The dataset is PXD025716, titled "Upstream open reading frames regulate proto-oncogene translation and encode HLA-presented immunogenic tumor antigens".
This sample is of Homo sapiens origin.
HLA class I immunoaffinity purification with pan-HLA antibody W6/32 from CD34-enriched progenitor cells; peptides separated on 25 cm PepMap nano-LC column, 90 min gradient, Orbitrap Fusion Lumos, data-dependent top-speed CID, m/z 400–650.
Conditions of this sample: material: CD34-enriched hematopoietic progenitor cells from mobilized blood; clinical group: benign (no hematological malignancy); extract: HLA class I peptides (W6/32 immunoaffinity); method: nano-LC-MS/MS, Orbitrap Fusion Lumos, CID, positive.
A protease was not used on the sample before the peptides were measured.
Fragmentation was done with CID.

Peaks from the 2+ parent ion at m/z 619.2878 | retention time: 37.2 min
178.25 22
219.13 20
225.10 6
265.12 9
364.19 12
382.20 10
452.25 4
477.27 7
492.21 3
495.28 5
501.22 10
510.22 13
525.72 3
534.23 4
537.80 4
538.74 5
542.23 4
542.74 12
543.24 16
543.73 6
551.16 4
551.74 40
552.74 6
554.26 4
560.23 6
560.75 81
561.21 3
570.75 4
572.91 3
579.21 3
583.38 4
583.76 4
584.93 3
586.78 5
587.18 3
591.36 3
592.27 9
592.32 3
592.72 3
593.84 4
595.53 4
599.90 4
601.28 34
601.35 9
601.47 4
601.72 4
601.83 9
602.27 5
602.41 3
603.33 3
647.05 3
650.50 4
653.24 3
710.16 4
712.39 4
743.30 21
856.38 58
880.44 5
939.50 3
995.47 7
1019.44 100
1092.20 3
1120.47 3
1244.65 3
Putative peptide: SHDSTSQLYTV
Reliability: 99%
Competing matches: none found
PTMs: none
Cleavages seen: 5 of 10
From protein: Delta(14)-sterol reductase LBR (LBR, Q14739)
Organism: Homo sapiens
Measured neutral mass: 1236.561 Da
Order not shown by the fragments: S1-H2, D3-Q7
Explained peaks: 219.13: y2; 382.20: y3; 495.28: y4; 225.10: b2; 743.30: b7; 856.38: b8; 1019.44: b9; 510.22: b9^2+; 560.75: b10^2+; 364.19: y3-H2O; 477.27: y4-H2O; 880.44: y8-H2O; 995.47: y9-H2O; 501.22: b9-H2O^2+; 551.74: b10-H2O^2+; 265.12: YT internal